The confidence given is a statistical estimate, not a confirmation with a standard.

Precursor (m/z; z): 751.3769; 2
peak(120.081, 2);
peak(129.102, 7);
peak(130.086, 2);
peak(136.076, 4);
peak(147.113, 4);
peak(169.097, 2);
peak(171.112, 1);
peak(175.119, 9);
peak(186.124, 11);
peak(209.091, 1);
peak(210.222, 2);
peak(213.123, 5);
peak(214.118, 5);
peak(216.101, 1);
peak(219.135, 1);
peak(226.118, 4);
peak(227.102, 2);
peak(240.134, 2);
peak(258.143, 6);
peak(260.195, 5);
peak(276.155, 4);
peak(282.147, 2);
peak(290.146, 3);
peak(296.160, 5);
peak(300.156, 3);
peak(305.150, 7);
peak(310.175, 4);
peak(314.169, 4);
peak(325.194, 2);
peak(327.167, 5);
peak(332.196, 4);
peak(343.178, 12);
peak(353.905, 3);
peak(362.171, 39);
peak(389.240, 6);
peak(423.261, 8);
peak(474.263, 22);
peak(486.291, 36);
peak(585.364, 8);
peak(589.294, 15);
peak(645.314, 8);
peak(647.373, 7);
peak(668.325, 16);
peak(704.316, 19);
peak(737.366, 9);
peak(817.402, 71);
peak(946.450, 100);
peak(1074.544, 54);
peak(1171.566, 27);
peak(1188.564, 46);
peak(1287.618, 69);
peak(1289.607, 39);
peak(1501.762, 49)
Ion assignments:
| m/z | ion |
|---|---|
| 175.119 | y1 +R |
| 290.146 | y2 +D |
| 474.263 | y4 +AI |
| 589.294 | y5 +D |
| 704.316 | y6 +D |
| 817.402 | y7 +I |
| 946.450 | y8 +E |
| 1074.544 | y9 +K |
| 1188.564 | y10 +N |
| 645.314 | y11++ +T |
| 213.123 | b2 +(+27.99)-AI |
| 314.169 | b3 +T |
| 343.178 | b6++ +NKE |
| 1171.566 | y10-NH3 |
| 296.160 | b3-H2O |
| 668.325 | b6-NH3 |
| 240.134 | internal KE-H2O |
| 258.143 | internal KE |
| 300.156 | internal DAI |
Top hit: (+27.99)-AITNKEIDDAIDR
How sure: fairly confident
Modified residues: formylation on the N-terminus
Formula: C62H104N18O25
Precursor error: -1.8 ppm
Share of listed intensity explained: 55%
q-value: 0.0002
From protein: AAA+ ATPase domain-containing protein (CHLRE_17g720050v5, A8J6C7)
Protein positions: 443-455
Organism: Chlamydomonas reinhardtii
Neutral mass: 1500.739 Da

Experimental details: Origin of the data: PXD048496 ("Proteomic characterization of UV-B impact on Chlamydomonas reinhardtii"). The sample analysed here came from Chlamydomonas reinhardtii. Recorded for this sample: material: cells, membrane-enriched pellet; treatment: UV-B; time: 16 h; medium: High Salt Medium. The protein sample was treated with trypsin for digestion. Instrument for these spectra: Q Exactive HF.